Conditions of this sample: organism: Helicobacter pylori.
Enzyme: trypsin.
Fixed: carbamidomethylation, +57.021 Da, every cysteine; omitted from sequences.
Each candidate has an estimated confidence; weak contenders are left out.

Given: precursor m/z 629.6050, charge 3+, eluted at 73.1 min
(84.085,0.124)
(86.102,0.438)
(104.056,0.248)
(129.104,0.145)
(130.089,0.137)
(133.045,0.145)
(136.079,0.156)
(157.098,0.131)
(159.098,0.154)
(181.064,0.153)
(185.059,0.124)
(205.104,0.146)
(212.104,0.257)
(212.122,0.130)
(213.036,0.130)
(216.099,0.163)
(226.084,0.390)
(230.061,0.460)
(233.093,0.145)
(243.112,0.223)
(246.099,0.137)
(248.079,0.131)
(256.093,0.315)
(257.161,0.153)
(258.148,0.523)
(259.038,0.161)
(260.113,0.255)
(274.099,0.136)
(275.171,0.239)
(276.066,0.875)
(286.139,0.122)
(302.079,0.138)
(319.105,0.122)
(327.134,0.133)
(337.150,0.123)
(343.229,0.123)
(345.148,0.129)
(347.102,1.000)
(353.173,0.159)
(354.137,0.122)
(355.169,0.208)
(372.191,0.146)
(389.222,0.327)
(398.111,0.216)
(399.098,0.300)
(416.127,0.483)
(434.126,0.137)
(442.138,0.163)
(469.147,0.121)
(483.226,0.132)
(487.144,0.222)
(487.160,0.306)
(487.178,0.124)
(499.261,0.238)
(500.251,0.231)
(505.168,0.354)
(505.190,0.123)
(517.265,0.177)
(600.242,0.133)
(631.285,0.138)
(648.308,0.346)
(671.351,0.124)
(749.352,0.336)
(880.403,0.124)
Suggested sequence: CDASAISSTNMTMQNQK
Match confidence: 0.99
Mods: only the fixed ones
Molecular formula: C72H123N23O30S3
Precursor error: -1.9 ppm
Matched intensity: 47%
Bonds covered: 10 of 16
Precursor neutral mass: 1885.793 Da
Assignments:
b3: 347.102
b2: 276.066
y2-NH3: 258.148
b4-H2O: 416.127
b5: 505.168
y5: 648.308
y6: 749.352
y3: 389.222
b5-H2O: 487.160
y2: 275.171
y4-H2O: 499.261
y4-NH3: 500.251
y4: 517.265
y2-H2O: 257.161
y3-NH3: 372.191
internal MT: 233.093
a1: 133.045
y5-NH3: 631.285
b4: 434.126
b6-H2O: 600.242
y7: 880.403
a3: 319.105